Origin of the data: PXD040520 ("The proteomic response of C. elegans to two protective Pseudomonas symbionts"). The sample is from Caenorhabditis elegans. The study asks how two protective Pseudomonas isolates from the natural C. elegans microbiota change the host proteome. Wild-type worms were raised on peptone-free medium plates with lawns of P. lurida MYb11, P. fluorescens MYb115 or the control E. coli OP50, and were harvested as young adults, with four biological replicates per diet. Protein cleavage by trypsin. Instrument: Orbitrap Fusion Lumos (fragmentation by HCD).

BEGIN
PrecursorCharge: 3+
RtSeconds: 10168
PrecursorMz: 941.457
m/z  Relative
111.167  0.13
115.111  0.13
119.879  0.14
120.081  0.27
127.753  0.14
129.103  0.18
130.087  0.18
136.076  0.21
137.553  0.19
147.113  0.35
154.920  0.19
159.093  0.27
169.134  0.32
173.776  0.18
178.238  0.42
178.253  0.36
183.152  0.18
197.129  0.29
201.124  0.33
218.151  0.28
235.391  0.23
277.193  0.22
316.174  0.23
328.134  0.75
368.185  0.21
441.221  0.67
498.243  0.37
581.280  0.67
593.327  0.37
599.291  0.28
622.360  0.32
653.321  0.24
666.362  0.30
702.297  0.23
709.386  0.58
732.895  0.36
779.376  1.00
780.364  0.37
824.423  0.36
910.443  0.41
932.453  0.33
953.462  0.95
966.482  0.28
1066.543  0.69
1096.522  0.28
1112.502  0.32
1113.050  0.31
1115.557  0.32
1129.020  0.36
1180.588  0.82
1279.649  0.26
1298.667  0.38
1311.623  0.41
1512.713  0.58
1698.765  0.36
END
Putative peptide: C[+39.9949]LALGTIDTPVSVSNMNLEDSTQFVK
Confidence in the match: 70%
Other candidates: something unlisted (prob. 30%)
Observed mass: 2821.349 Da
Labelled peaks:
120.081  F immonium
129.103  y1-H2O
130.087  y1-NH3
147.113  y1
197.129  y3(2+)
328.134  b3
441.221  b4
498.243  b5
581.280  b6-H2O
599.291  b6
622.360  y5
709.386  y6
824.423  y7
910.443  b9-H2O
953.462  y8
1066.543  y9
1180.588  y10
1311.623  y11
1512.713  y13